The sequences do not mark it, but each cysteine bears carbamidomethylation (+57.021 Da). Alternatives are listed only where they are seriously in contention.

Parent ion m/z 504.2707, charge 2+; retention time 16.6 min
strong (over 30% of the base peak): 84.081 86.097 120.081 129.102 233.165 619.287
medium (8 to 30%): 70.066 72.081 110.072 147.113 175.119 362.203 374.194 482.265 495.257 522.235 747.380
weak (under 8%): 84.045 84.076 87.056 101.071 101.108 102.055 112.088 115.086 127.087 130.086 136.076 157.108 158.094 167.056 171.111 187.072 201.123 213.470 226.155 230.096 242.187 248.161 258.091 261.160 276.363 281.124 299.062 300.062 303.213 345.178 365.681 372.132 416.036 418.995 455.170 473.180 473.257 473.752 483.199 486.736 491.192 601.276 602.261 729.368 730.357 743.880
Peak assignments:
  129.10 y1-H2O+
  619.29 y5+
  120.08 imm. F
  86.10 imm. L/I
  233.17 a2+
  84.08 imm. K-NH3
  747.38 y6+
  70.07 imm. P
  374.19 y6++
  522.24 y4+
  147.11 y1+
  362.20 y3+
  258.09 internal-PC
  130.09 y1-NH3+
  601.28 y5-H2O+
  473.18 internal-PCNT
  372.13 internal-PCN
  729.37 y6-H2O+
  602.26 y5-NH3+
  365.68 y6-NH3++
  261.16 b2+
  730.36 y6-NH3+
  345.18 y3-NH3+
  242.19 internal-IK
  87.06 imm. N
  101.11 imm. K
  248.16 y2+
  226.16 internal-KP
  230.10 internal-PC-CO
Candidate peptides:
- FIKPCNTK (firm)
Elemental formula: C45H74N12O12S
Monoisotopic mass: 1006.5270 Da
Precursor mass error: -0.1 ppm
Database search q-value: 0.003
Protein's organism: Dreissena polymorpha
Precursor neutral mass: 1006.527 Da
Residues the ladder does not order: F1-I2

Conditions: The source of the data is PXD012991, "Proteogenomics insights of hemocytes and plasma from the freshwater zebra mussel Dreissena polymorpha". The sample comes from Dreissena polymorpha. Protein digestion was performed with trypsin. Instrument used: Q Exactive.